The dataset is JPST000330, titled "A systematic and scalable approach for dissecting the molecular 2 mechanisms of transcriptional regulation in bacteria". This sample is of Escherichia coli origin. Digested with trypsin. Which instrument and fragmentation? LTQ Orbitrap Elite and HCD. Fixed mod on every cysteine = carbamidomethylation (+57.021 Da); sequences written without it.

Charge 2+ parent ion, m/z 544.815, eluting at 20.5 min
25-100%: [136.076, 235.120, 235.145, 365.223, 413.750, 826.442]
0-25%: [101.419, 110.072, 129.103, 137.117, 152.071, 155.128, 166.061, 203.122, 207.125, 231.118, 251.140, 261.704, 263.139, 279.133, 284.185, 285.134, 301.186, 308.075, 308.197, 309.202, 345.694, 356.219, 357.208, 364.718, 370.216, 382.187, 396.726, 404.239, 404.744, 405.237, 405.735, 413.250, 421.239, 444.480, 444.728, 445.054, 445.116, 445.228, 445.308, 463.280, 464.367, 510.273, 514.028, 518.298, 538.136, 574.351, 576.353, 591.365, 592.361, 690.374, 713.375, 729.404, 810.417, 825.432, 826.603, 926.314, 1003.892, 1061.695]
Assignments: 155.128 = y1 +K[Label:13C(6)15N(2)] | 309.202 = y3 +PG | 445.308 = y4 +K[Label:13C(6)15N(2)] | 365.223 = y6 2+ +HF | 413.750 = y7 2+ +P | 463.280 = y8 2+ +V | 263.139 = b2 +YV | 137.117 = y1-H2O | 405.237 = y7-NH3 2+ | 235.145 = a2 | 207.125 = int(PH-CO) | 235.120 = int(PH) | 284.185 = int(FK[Label:13C(6)15N(2)]) | 285.134 = int(HF) | 382.187 = int(PHF) | 421.239 = int(HFK[Label:13C(6)15N(2)]) | 518.298 = int(PHFK[Label:13C(6)15N(2)]) | 110.072 = Imm-H | 136.076 = Imm-Y
Top hit: YVPHFK[Label:13C(6)15N(2)]PGK[Label:13C(6)15N(2)]
Chance of being right: 0.99
Modified residues: a heavy SILAC label on K6 and a heavy SILAC label on K9 | Elemental formula: C41[13C]12H77N9[15N]4O11 | Calculated monoisotopic mass: 1087.6149 Da | Bonds covered: 6 of 8 | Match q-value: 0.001 | Protein match: Integration host factor subunit beta (ihfB, P0A6Y3) | Protein's organism: Escherichia coli | Measured neutral mass: 1087.615 Da